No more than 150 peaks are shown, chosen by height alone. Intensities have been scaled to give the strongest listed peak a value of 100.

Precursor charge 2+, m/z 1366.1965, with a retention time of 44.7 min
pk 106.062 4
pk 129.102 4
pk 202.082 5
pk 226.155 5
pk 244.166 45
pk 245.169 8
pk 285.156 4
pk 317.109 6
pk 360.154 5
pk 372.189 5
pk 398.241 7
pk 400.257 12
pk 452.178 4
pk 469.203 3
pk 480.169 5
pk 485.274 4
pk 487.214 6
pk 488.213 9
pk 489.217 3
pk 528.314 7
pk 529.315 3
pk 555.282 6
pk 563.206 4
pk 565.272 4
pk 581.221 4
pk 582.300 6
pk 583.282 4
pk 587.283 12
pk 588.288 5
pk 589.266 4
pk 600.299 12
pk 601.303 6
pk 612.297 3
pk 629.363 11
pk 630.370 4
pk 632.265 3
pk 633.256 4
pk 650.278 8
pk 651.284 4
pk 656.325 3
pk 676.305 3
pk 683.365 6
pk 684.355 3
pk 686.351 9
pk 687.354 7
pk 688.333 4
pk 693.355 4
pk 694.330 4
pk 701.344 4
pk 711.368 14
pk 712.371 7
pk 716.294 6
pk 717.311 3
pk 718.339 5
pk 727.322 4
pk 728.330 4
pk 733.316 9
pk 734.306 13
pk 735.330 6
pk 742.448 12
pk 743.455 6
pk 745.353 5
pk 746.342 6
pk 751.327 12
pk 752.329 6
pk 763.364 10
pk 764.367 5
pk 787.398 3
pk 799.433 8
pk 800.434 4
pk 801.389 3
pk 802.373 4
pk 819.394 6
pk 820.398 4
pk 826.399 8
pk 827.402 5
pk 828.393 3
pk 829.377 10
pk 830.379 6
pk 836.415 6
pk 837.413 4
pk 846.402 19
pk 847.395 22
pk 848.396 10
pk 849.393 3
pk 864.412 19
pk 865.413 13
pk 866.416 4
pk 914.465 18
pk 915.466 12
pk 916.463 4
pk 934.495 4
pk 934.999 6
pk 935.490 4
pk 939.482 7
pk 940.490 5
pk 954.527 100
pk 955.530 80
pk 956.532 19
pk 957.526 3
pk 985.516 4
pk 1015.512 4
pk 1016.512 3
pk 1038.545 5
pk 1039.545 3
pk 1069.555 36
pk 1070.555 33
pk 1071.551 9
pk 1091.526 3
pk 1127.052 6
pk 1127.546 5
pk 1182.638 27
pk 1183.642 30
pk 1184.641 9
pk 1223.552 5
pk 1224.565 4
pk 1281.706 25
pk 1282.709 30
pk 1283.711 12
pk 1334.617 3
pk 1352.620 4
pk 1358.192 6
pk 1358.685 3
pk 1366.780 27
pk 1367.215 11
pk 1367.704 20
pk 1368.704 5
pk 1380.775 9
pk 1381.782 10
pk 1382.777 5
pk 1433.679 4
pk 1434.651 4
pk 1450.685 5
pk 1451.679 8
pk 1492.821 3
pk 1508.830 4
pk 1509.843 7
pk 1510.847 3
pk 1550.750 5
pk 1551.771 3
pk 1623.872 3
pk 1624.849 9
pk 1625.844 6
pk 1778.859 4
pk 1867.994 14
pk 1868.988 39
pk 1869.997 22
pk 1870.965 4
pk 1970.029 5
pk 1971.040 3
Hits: {"LGINSDYTPFDQVVLDPDLTQGVPK": "99%"}
PTMs: none
Elemental formula: C123H191N29O41
Monoisotopic mass: 2730.3752 Da
Error: +1.2 ppm
Intensity explained: 59%
Bond coverage: 17 of 24
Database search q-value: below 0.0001
Measured neutral mass: 2730.378 Da
Order not fixed by the main ion series: L1-N4, P9-F10, P17-D18, G22-V23, P24-K25
Peak labels:
mz,ion
129.10,y1-H2O+
202.08,internal NS
226.16,y2-H2O+
244.17,y2+
245.17,y2+ 13C
285.16,internal GIN
317.11,internal NSD
360.15,internal PFD
372.19,internal GINS
398.24,b4+
400.26,y4+
480.17,internal NSDY
485.27,b5+
488.21,internal PFDQ
489.22,internal PFDQ 13C
528.31,y5+
529.32,y5+ 13C
555.28,internal PDLTQ
587.28,internal PFDQV
588.29,internal PFDQV 13C
600.30,b6+
601.30,b6+ 13C
612.30,internal PDLTQG
629.36,y6+
630.37,y6+ 13C
686.35,internal PFDQVV
687.35,internal PFDQVV 13C
742.45,y7+
743.46,y7+ 13C
745.35,b7-H2O+
746.34,b7-NH3+
763.36,b7+
764.37,b7+ 13C
836.42,a8+
837.41,a8+ 13C
846.40,b8-H2O+
864.41,b8+
865.41,b8+ 13C
866.42,b8+ 13C2
934.50,y17++
935.00,y17++ 13C
954.53,y9+
955.53,y9+ 13C
956.53,y9+ 13C2
1069.56,y10+
1070.56,y10+ 13C
1071.55,y10+ 13C2
1182.64,y11+
1183.64,y11+ 13C
1184.64,y11+ 13C2
1223.55,b11+
1224.57,b11+ 13C
1281.71,y12+
1282.71,y12+ 13C
1283.71,y12+ 13C2
1380.78,y13+
1381.78,y13+ 13C
1382.78,y13+ 13C2
1450.69,b13+
1451.68,b13+ 13C
1508.83,y14+
1509.84,y14+ 13C
1510.85,y14+ 13C2
1623.87,y15+
1867.99,y17+

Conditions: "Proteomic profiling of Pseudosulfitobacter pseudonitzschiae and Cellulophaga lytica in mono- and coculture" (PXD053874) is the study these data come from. The study's record names Cellulophaga lytica and Pseudosulfitobacter pseudonitzschiae. Recorded for this sample: material: cells from agar colonies; medium: RMAR agar (1.2% agar). Digestion was done with trypsin. Fragment spectra were generated by HCD and measured on Orbitrap Exploris 480.